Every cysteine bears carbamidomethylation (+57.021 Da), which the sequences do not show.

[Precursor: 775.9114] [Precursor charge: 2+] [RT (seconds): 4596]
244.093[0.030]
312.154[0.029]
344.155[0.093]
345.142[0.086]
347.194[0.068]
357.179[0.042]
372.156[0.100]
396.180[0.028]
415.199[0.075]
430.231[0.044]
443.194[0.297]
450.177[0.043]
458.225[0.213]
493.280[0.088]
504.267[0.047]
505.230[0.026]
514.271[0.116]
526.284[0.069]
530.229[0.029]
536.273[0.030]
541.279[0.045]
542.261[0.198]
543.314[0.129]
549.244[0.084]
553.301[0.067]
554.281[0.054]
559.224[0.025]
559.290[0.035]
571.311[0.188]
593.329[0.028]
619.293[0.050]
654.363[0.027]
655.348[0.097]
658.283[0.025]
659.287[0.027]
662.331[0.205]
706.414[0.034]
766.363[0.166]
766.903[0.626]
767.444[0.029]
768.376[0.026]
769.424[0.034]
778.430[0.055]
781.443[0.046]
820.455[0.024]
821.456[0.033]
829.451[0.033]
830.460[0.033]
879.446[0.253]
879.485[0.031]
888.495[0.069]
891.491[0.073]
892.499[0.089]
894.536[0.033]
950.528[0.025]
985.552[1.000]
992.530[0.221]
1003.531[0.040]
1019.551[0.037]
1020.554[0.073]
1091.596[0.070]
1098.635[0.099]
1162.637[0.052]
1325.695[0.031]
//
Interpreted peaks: y4 (504.27), y5 +D (619.29), y6 +F (766.36), y7 +L (879.45), y8 +I (992.53), y9 +V (1091.60), y10 +A (1162.64), y11 +Y (1325.70), b5 (559.29), b3-NH3 (372.16), b4-NH3 (443.19), b5-H2O (541.28), b5-NH3 (542.26), b6-H2O (654.36), b6-NH3 (655.35), b7-H2O (767.44), precursor-H2O(2+) (766.90), int. LFDE (505.23)
Plausible peptides: {"QPYAVILFDEVEK": "confident"}
Mods: none
Chemical formula: C73H111N15O22
Mass error: +3.5 ppm
Neutral mass: 1549.808 Da
Order not fixed by the main ion series: Q1-P2, E10-K13

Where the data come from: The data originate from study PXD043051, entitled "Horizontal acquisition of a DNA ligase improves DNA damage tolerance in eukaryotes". The biological source of the sample is Adineta vaga. Sample details: material: whole animal soluble protein extract. Proteins were digested with trypsin. Run on timsTOF Pro.